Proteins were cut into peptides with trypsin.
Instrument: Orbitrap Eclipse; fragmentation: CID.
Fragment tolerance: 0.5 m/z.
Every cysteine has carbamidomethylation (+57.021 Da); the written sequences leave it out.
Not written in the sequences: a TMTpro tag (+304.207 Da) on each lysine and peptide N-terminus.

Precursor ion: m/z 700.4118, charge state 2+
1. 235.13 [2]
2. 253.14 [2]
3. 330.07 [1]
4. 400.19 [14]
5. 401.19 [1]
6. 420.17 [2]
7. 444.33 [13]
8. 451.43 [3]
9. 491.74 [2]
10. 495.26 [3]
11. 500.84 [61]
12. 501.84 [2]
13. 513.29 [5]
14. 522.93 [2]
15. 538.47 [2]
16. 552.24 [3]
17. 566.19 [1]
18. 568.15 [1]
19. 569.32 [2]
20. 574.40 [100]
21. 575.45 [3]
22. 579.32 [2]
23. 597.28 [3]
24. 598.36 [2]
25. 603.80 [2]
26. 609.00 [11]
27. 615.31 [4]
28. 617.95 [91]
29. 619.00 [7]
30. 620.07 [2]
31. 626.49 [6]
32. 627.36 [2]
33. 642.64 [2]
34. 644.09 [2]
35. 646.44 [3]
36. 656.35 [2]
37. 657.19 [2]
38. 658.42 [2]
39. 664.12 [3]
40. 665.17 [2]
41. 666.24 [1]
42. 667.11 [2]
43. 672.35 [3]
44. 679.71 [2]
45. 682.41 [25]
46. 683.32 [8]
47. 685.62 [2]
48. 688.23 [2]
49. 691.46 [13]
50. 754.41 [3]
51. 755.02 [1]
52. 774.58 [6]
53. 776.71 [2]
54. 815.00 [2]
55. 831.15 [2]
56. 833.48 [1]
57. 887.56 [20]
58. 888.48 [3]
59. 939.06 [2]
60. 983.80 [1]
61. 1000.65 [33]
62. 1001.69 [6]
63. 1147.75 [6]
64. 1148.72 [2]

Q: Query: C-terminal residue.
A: Phenylalanine, i.e. F.

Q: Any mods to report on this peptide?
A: No reportable modification.

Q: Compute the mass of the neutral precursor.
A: 1398.809 Da, from (m/z − 1.00728) × 2.

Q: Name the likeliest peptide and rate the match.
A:
#1 DLLQIIFSF - 99%

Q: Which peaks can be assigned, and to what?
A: b6 (1000.65), b5 (887.56), y3 (400.19), p-H2O²⁺ (691.46), b4 (774.58), b6 iso1 (1001.69), y5 (626.49), b7 (1147.75), y4 (513.29), b5 iso1 (888.48), y6 (754.41), b3 (646.44), y4-H2O (495.26), y2-H2O (235.13), y2 (253.14), b7 iso1 (1148.72), y5 iso1 (627.36), y3 iso1 (401.19)

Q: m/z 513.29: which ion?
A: m/z 513.29, ion y4, the last 4 residues (IFSF), charge 1+.

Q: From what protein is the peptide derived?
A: Leucine-rich PPR motif-containing protein, mitochondrial (LRPPRC, P42704), residues 304 to 312.

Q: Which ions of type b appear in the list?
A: b3, b4, b5, b6 and b7.

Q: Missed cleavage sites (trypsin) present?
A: None present.